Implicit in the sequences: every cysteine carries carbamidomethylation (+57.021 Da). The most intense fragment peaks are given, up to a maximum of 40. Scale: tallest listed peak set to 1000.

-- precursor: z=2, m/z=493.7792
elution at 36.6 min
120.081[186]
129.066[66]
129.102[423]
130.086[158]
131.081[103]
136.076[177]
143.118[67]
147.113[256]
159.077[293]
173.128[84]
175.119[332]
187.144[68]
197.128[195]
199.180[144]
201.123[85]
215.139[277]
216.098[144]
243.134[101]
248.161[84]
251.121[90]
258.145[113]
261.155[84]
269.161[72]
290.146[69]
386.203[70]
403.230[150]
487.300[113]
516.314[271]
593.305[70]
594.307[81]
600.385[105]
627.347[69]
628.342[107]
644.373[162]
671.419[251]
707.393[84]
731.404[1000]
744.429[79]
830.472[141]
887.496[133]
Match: LELDIQQK
Est. probability: 0.99
Modified residues: none
Calculated mass: 985.5444 Da
Mass error: -0.6 ppm
Share of listed intensity explained: 29%
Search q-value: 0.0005
Observed mass: 985.544 Da
Fragment annotation: 129.102 (y1-H2O), 130.086 (y1-NH3), 147.113 (y1), 215.139 (a2), 243.134 (b2), 258.145 (y2-NH3), 386.203 (y3-NH3), 403.230 (y3), 516.314 (y4), 744.429 (y6)
Likely also present: GGTVALLAGAR [z=2] - 175.119 (y1), 216.098 (b3), 487.300 (y5), 600.385 (y6), 671.419 (y7)

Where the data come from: The sample was digested using trypsin. Mass spectrometer: Orbitrap Exploris 480. Fragmentation method: HCD.